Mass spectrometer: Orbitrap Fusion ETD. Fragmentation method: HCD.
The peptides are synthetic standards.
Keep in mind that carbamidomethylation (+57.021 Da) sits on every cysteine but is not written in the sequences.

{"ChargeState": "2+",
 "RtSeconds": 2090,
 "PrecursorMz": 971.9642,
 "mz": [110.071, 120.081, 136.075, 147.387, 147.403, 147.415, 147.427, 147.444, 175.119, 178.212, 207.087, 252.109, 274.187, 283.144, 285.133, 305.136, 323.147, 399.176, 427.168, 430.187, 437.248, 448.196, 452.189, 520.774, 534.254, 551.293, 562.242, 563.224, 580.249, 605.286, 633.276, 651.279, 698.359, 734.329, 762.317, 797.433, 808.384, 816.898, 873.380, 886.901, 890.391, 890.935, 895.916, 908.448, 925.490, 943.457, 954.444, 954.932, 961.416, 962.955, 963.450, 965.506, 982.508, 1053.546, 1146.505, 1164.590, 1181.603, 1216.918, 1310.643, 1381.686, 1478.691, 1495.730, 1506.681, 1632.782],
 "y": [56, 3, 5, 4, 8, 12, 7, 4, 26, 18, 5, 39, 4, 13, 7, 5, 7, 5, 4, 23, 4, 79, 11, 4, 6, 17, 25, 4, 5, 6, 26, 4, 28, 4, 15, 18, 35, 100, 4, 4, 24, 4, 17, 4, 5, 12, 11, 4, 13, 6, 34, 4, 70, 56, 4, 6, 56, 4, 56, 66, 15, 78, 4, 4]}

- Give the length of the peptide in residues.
  It has 16 residues.

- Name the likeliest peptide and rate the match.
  {"YFHNAEQAGQVFNYVR": "very high"}

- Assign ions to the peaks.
  175.12 [y1], 274.19 [y2], 437.25 [y3], 551.29 [y4], 698.36 [y5], 797.43 [y6], 925.49 [y7], 982.51 [y8], 1053.55 [y9], 1181.60 [y10], 1310.64 [y11], 1381.69 [y12], 1495.73 [y13], 1632.78 [y14], 816.90 [y14^2], 448.20 [b3], 562.24 [b4], 633.28 [b5], 762.32 [b6], 890.39 [b7], 961.42 [b8], 1146.51 [b10], 1506.68 [b13], 908.45 [y7-NH3], 1164.59 [y10-NH3], 1478.69 [y13-NH3], 808.38 [y14-NH3^2], 430.19 [b3-H2O], 283.14 [a2], 534.25 [a4], 605.29 [a5], 734.33 [a6], 962.96 [precursor-H2O^2], 963.45 [precursor-NH3^2], 252.11 [int(HN)], 285.13 [int(FH)], 323.15 [int(HNA)], 399.18 [int(FHN)], 452.19 [int(HNAE)], 110.07 [imm(H)], 120.08 [imm(F)], 136.08 [imm(Y)]

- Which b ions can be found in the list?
  b3, b4, b5, b6, b7, b8, b10 and b13.

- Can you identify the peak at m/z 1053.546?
  The signal at m/z 1053.546 is annotated y9: the last 9 residues (AGQVFNYVR), charge 1+.